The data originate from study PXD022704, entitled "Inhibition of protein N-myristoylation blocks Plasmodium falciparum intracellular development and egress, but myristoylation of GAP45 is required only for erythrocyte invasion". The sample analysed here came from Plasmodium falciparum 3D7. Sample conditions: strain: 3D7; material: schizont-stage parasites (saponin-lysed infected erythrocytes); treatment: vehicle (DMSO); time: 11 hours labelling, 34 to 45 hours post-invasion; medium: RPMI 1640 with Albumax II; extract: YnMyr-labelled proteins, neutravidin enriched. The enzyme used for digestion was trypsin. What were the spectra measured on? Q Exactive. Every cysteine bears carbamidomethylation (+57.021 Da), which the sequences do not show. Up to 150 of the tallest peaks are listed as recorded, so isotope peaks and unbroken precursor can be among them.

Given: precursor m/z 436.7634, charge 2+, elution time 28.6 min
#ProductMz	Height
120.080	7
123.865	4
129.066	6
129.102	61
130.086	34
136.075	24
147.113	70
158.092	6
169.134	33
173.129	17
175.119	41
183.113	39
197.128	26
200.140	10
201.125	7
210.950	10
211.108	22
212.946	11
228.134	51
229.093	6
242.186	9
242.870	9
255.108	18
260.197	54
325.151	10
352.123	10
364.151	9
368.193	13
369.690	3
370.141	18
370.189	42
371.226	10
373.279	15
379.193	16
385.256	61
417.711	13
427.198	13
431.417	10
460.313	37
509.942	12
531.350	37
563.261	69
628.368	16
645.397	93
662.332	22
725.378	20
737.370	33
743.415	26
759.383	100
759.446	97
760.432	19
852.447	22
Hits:
1. LNNASILK: 0.99
PTMs: none | Molecular formula: C38H69N11O12 | Calculated monoisotopic mass: 871.5127 Da | Precursor mass error: -0.5 ppm | Intensity explained: 37% | Protein's organism: Plasmodium falciparum | Observed mass: 871.512 Da | Order taken from the database: L1-N2
Interpreted peaks:
- y1 +K, 147.113
- y2 +L, 260.197
- y3 +I, 373.279
- y4 +S, 460.313
- y5 +A, 531.350
- y6 +N, 645.397
- b2 +LN, 228.134
- y1-H2O, 129.102
- y1-NH3, 130.086
- y2-H2O, 242.186
- y6-NH3, 628.368
- b2-NH3, 211.108
- b3-NH3, 325.151
- a2, 200.140